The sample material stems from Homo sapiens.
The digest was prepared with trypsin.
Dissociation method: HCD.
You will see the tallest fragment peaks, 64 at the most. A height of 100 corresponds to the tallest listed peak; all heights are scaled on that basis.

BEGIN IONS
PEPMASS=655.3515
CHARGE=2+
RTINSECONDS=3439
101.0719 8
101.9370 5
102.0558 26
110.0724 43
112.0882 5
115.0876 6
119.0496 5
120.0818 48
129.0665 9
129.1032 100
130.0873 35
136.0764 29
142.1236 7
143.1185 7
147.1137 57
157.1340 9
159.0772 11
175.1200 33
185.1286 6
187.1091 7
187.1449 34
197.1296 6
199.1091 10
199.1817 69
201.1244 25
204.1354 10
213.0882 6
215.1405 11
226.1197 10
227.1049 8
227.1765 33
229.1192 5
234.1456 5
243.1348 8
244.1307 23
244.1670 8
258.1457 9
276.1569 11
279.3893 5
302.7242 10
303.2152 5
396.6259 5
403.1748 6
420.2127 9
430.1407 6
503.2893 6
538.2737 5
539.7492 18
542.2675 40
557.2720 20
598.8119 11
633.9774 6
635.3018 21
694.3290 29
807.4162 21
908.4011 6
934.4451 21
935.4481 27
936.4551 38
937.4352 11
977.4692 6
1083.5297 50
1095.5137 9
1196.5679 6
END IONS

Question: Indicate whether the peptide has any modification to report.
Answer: No, there is none to report.

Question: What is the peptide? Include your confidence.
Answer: LIFEIHHSGEK - 0.99

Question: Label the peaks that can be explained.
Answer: y1 at 147.1137; y2 at 276.1569; y4 at 420.2127; y5 at 557.2720; y6 at 694.3290; y7 at 807.4162; y8 at 936.4551; y9 at 1083.5297; y9^2 at 542.2675; y10^2 at 598.8119; b2 at 227.1765; b4 at 503.2893; y1-H2O at 129.1032; y1-NH3 at 130.0873; y2-H2O at 258.1457; a2 at 199.1817; EI-CO internal at 215.1405; EI internal at 243.1348; E immonium at 102.0558; H immonium at 110.0724; F immonium at 120.0818

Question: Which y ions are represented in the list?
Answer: y1, y2, y4, y5, y6, y7, y8, y9 and y10.

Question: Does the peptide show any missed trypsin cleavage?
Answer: No site was missed.